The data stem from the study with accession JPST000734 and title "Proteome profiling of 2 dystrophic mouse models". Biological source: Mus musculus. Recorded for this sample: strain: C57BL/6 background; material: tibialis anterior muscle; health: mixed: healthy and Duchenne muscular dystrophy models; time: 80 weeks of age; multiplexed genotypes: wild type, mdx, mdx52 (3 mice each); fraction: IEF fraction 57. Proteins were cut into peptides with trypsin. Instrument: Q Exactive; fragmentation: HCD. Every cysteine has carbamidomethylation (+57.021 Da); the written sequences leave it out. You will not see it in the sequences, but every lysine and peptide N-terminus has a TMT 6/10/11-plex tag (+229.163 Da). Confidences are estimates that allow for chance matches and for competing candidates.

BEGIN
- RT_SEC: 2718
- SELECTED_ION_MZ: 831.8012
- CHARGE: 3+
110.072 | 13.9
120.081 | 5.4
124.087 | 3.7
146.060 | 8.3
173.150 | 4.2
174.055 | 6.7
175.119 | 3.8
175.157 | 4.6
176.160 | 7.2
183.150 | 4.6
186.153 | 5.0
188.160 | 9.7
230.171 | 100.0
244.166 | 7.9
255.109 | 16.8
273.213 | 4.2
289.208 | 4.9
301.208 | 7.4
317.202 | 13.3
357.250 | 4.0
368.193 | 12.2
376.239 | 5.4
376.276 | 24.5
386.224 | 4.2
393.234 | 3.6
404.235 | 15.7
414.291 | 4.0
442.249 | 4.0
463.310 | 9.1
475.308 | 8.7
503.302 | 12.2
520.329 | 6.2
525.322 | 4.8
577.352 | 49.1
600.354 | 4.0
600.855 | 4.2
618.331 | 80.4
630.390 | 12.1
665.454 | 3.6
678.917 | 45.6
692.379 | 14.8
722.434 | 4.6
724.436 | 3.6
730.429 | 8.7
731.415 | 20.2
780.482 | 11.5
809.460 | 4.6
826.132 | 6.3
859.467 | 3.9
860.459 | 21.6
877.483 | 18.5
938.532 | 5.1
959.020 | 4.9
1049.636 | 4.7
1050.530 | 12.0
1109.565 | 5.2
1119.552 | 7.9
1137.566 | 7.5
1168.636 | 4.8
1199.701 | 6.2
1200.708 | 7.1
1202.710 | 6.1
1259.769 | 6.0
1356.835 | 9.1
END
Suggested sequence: SSVDLEW(kyn)SPPLKDGGSK
P(correct): 90%
Modifications: oxidation to kynurenine on W7
Elemental formula: C102[13C]12H184N23[15N]3O35
Mass error: +3.5 ppm
Matched intensity: 72%
Bond coverage: 15 of 16
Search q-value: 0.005
Protein match: Titin (Ttn, A2ASS6)
Residues: 18224-18240
Observed mass: 2492.382 Da
Annotation:
376.276 → y1
463.310 → y2
520.329 → y3
577.352 → y4
692.379 → y5
1049.636 → y6
525.322 → y6^2
1259.769 → y8
630.390 → y8^2
1356.835 → y9
678.917 → y9^2
722.434 → y10^2
938.532 → y13^2
317.202 → b1
404.235 → b2
503.302 → b3
618.331 → b4
731.415 → b5
860.459 → b6
1050.530 → b7
1137.566 → b8
959.020 → b13^2
386.224 → b2-H2O
1119.552 → b8-H2O
289.208 → a1
376.239 → a2
475.308 → a3
1109.565 → a8
826.132 → precursor-NH3^3
665.454 → internal PPLK
780.482 → internal PPLKD
230.171 → intact tag